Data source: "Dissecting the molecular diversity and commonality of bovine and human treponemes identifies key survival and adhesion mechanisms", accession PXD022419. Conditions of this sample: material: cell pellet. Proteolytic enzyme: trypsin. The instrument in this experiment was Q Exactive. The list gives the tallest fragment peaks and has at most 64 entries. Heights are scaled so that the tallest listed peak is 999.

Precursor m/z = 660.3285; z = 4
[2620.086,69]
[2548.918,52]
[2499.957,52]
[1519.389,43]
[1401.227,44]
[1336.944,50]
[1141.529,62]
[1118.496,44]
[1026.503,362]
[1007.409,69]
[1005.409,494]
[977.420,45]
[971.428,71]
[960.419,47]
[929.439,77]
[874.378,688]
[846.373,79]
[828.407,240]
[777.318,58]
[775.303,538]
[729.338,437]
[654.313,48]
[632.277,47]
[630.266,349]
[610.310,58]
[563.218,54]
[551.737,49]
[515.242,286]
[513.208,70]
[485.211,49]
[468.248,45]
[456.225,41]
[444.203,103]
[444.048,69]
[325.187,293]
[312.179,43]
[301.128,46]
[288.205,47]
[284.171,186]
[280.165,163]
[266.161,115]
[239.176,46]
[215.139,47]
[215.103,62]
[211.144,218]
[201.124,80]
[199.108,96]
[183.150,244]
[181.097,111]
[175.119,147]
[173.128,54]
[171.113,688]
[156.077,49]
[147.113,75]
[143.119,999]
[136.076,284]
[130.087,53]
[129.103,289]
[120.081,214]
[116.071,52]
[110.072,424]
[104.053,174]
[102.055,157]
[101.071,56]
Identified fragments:
ion	m/z
y1 +K	147.113
y2 +H	284.171
y3 +C[+57.0215]	444.203
y4 +A	515.242
y5 +D	630.266
y6 +V	729.338
y7 +V	828.407
y8 +T	929.439
y9 +P	1026.503
b2 +GL	171.113
y1-H2O	129.103
y1-NH3	130.087
y2-H2O	266.161
y8-H2O++	456.225
a2	143.119
internal TV-CO	173.128
internal PT-H2O	181.097
internal LP-CO	183.150
internal PT	199.108
internal TV	201.124
internal LP	211.144
internal DV	215.103
internal YH	301.128
internal PLN	325.187
internal PDYH	513.208
internal PDYHFD	775.303
immonium M	104.053
immonium H	110.072
immonium F	120.081
immonium Y	136.076
Sequences that fit:
  GLLPDYHFDVMPLNPTVVDAC[+57.0215]HK, 90%
Mods: carbamidomethylation on C21; Calculated monoisotopic mass: 2637.2720 Da; Precursor mass error: +4.9 ppm; Intensity explained: 69%; Backbone bonds with an ion: 10 of 22; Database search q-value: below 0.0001; Measured neutral mass: 2637.285 Da; Residues whose order the peaks leave open: G1-L2, L3-N14